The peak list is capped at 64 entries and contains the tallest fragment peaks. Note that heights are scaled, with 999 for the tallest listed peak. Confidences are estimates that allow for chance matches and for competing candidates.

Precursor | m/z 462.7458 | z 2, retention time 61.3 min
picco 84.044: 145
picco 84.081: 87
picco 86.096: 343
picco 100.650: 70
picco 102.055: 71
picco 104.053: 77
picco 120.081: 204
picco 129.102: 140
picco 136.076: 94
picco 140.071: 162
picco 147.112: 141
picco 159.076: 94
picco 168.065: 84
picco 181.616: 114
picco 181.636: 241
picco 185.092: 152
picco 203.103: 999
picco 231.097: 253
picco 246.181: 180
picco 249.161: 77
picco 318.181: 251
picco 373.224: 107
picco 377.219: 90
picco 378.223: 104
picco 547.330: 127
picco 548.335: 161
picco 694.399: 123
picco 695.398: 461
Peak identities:
147.112	y1 +K
246.181	y2 +V
377.219	y3 +M
547.330	y5 +GL
694.399	y6 +F
231.097	b2 +TE
129.102	y1-H2O
203.103	a2
318.181	internal FGL
84.044	imm. E-H2O
84.081	imm. K-NH3
86.096	imm. L/I
102.055	imm. E
104.053	imm. M
120.081	imm. F
Top hit: TEFGLMVK (confidence 99%)
Modified residues: none | Precursor mass error: -1.7 ppm | Explained intensity: 63% | Cleavages seen: 5 of 7 | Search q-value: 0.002 | Measured neutral mass: 923.477 Da | Stretches of unproven order: T1-E2, G4-L5

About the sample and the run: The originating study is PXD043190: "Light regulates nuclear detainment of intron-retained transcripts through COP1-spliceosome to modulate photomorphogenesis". Species sampled: Arabidopsis thaliana. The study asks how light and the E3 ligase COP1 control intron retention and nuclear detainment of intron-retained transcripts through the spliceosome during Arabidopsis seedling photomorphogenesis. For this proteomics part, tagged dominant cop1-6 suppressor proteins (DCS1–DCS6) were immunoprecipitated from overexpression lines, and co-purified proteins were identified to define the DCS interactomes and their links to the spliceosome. Recorded for this sample: genotype: DCS3 overexpression (HA tag); treatment: immunoprecipitation bait DCS3 (HA tag). Cleaved with trypsin. Fragmentation by HCD; spectra measured on Orbitrap Fusion.